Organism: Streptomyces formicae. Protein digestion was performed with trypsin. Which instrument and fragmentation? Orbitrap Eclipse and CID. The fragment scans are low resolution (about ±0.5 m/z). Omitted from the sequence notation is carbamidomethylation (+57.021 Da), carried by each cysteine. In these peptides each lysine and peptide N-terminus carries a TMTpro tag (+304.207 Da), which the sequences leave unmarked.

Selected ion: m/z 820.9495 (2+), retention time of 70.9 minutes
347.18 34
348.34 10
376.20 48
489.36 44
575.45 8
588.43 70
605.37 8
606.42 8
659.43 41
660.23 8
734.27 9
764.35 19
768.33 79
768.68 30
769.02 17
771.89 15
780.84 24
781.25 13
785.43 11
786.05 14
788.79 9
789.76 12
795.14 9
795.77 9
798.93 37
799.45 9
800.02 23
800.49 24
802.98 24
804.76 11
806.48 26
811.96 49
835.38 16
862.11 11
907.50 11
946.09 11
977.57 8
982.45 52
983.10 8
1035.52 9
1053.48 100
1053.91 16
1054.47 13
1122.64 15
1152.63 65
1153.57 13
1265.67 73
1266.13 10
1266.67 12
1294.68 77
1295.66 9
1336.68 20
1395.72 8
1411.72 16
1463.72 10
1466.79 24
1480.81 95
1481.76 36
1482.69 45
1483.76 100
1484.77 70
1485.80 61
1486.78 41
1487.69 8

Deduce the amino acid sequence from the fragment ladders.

The precursor ion at m/z 820.9495 carries charge 2+, so its neutral mass is 1639.884 Da.

y ladder, starting at 19.018 for water plus a proton, read from the C-terminus:
y 347.18: +328.16 = residues not identified by this step
y 734.27: +387.09 = residues not identified by this step
y 835.38: +101.11 = T
y 982.45: +147.07 = F
y 1053.48: +71.03 = A
y 1152.63: +99.15 = V
y 1265.67: +113.04 = L/I
Remainder from the last y ion to MH+: 375.22 = A with the terminal +304.21

b series | from N-terminus | start H+ (1.007):
b1 376.20: +375.19 = A with the terminal +304.21
b2 489.36: +113.16 = L/I
b3 588.43: +99.07 = V
b4 659.43: +71.00 = A
b5 806.48: +147.05 = F
b6 907.50: +101.02 = T
b8 1122.64: +215.14 = a gap consistent with N + T, or Q + S
b10 1294.68: +172.04 = a gap consistent with A + T, or D + G
b11 1395.72: +101.04 = T
b12 1466.79: +71.07 = A
MH+ minus water minus the last b ion: 156.09 = R

These singly charged ions give only part of the sequence: ALVAFT[gap 215.14][gap 172.04]TAR. I and L are not distinguished.

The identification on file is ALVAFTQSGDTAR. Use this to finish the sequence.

215.14: QS, 215.091 by calculation
172.04: GD, 172.048 by calculation
Calculated mass 1639.885 Da; observed 1639.884 Da.

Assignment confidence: 0.99
Annotated peaks:
y3 347.18
b1 376.20
b2 489.36
b3 588.43
b4 659.43
y7 734.27
b5 806.48
p-H2O++ 811.96
y8 835.38
b6 907.50
y9 982.45
b7 or y10-H2O 1035.52
y10 1053.48
b8 1122.64
y11 1152.63
y11 iso1 1153.57
y12 1265.67
b10 1294.68
b10 iso1 1295.66
b11 1395.72
b12 1466.79